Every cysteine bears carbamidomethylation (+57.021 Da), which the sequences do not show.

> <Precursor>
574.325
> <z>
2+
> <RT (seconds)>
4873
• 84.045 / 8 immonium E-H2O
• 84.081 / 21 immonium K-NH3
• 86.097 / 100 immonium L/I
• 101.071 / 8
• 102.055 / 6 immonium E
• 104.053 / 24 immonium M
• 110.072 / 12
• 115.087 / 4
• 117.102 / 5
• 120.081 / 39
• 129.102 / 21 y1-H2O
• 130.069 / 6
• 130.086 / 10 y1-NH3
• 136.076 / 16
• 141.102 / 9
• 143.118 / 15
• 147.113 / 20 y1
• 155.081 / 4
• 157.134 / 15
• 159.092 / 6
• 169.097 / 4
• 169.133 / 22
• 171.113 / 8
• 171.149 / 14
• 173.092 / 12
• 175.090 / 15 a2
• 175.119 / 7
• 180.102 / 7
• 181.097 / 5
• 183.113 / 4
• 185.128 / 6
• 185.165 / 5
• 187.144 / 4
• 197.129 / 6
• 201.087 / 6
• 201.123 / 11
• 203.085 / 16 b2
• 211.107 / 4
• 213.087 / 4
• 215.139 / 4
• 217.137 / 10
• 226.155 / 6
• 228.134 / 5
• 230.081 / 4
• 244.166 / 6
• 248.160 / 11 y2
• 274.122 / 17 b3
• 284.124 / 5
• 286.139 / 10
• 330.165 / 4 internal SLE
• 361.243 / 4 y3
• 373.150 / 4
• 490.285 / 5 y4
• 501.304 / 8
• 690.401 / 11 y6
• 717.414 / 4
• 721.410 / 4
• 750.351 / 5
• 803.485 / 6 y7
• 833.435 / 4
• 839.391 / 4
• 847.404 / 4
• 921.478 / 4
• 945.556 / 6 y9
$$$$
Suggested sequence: MAAAISLELTK, probability 99%
Theoretical neutral mass: 1146.6318 Da
Explained intensity: 46%
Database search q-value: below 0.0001
Protein: Carboxypeptidase (scpep1, A0A8C4IPL0)
Location: 162-172
Protein's organism: Dicentrarchus labrax
Stretches of unproven order: M1-A2, S6-L7

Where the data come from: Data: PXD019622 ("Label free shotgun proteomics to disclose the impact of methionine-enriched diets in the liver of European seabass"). Sample organism: Dicentrarchus labrax. Recorded for this sample: material: liver; time: 85 days of feeding. Enzymatic digestion was performed using trypsin. Instrument = Q Exactive.